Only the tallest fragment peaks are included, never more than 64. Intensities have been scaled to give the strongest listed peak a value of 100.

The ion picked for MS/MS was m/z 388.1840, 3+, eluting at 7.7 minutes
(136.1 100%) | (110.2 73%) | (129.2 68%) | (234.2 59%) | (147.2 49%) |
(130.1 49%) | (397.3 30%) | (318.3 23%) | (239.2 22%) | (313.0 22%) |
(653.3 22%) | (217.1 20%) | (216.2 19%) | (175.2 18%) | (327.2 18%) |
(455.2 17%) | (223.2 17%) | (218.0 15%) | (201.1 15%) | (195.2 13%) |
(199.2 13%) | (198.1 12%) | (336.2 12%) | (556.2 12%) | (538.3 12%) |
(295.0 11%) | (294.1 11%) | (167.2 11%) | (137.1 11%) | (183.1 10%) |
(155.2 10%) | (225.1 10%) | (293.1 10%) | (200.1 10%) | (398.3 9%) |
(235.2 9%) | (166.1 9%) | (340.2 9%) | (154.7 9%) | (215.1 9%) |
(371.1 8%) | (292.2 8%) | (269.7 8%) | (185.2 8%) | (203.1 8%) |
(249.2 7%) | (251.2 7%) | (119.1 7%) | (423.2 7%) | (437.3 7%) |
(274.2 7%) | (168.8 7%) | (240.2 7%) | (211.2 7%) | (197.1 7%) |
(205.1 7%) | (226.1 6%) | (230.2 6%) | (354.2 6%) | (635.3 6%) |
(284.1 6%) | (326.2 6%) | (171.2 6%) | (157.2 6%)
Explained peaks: {"110.2": "imm(H)", "129.2": "y1-H2O", "136.1": "imm(Y)", "147.2": "y1", "168.8": "b3++", "171.2": "a2", "199.2": "b2", "216.2": "y2-H2O", "234.2": "y2", "269.7": "b5++", "318.3": "b6-H2O++ or b3-H2O", "327.2": "b6++", "336.2": "b3", "397.3": "y3", "398.3": "y3 isotope", "423.2": "b4", "538.3": "b5", "635.3": "b6-H2O", "653.3": "b6"}
Potential peptides:
  PTHSDDIYSK | confident, 99%
Elemental formula: C50H75N13O19
Calculated mass: 1161.5302 Da
Share of listed intensity explained: 52%
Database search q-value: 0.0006
Precursor neutral mass: 1161.530 Da
Termini: one end was not made by the enzyme
Order not fixed by the main ion series: P1-T2

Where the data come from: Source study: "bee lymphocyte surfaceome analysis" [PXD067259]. The material is from Apis mellifera. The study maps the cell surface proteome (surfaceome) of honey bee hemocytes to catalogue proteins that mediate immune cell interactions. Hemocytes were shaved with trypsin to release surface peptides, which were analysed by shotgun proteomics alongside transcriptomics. The sample: material: hemocytes; extract: cell-surface tryptic shaving peptides. Protein cleavage by trypsin. Measured on Orbitrap Exploris 240 (HCD). Fragment m/z values are accurate only to about 0.5.